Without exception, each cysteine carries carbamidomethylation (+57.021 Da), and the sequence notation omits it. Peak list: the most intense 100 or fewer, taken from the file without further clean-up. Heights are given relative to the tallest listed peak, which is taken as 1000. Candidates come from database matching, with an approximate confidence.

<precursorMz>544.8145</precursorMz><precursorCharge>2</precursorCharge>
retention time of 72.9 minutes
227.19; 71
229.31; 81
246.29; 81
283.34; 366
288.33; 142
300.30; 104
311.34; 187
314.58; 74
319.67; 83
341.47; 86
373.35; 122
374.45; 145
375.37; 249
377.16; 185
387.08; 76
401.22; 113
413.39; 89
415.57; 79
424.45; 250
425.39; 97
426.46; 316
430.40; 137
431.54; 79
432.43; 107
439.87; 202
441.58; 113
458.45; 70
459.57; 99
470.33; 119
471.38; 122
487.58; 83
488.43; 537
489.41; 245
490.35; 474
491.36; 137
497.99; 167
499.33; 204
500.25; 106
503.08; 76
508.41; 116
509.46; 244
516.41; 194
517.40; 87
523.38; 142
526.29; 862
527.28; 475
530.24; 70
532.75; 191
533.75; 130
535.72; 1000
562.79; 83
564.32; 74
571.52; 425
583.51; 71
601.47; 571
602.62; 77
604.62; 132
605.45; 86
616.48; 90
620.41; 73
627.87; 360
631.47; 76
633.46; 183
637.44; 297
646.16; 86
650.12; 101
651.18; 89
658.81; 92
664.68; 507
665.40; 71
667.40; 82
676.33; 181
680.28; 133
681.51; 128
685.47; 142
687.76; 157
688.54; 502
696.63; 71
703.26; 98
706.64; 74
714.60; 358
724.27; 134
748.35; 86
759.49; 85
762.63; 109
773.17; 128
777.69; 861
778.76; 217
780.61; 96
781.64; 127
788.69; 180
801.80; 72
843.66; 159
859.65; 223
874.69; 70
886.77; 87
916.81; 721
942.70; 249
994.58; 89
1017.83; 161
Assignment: ATDLSLIEVK
Conf.: very high, 99%
Monoisotopic mass: 1087.6125 Da; Explained intensity: 28%; Cleavages seen: 8 of 9; Termini: one end was not made by the enzyme; Order taken from the database: S5-L6
Fragment assignments:
- 229.31: y2-NH3
- 246.29: y2
- 288.33: b3
- 373.35: a4
- 375.37: y3
- 470.33: b5-H2O
- 488.43: y4
- 509.46: y9++
- 535.72: parent-H2O++
- 601.47: y5 or b6
- 688.54: y6
- 696.63: b7-H2O
- 714.60: b7
- 843.66: b8
- 916.81: y8
- 942.70: b9
- 1017.83: y9

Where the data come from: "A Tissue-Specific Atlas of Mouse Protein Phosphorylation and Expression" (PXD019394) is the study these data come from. The sample was obtained from Mus musculus. Conditions of this sample: run type: fraction series; material: brain; extract: whole proteome, in-gel tryptic digest; fraction: 2. Cleaved with trypsin. MS instrument: LTQ Orbitrap | fragmentation: CID. Low-resolution MS/MS; allow 0.5 m/z on fragment masses.